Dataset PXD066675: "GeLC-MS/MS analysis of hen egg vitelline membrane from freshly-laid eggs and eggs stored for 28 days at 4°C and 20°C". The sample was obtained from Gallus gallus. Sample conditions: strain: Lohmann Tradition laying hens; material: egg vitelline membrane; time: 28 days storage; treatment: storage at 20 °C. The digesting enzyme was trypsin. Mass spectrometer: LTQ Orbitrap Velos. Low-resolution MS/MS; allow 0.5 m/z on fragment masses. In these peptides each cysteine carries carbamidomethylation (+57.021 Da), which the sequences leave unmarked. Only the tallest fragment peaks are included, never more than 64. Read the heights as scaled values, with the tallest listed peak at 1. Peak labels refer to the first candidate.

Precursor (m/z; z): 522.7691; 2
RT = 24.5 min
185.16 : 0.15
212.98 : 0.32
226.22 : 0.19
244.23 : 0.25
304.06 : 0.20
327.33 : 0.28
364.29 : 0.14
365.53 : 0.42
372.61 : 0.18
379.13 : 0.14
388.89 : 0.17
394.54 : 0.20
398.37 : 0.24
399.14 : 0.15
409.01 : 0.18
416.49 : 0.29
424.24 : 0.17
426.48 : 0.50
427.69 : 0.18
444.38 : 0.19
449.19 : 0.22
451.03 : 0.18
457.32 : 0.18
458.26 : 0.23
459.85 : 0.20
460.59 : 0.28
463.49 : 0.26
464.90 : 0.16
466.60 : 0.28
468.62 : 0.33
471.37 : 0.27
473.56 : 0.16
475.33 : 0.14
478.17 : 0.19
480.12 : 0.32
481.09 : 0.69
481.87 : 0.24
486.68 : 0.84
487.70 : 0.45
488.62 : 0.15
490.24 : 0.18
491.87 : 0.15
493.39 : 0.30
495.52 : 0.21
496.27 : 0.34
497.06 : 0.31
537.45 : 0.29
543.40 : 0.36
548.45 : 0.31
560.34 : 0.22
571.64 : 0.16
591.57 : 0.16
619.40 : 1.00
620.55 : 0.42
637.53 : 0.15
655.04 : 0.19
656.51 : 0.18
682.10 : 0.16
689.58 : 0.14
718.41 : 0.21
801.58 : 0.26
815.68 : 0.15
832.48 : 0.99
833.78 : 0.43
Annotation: y4 = 548.45; y5 +A = 619.40; y6 +V = 718.41; y7 +N = 832.48; b3 +LVN = 327.33; b4 +V = 426.48; a2 = 185.16; y5 iso1 = 620.55
Top candidate: LVNVAEDER - confident, 98%
Mods: none
Order not shown by the fragments: L1-V2, E6-R9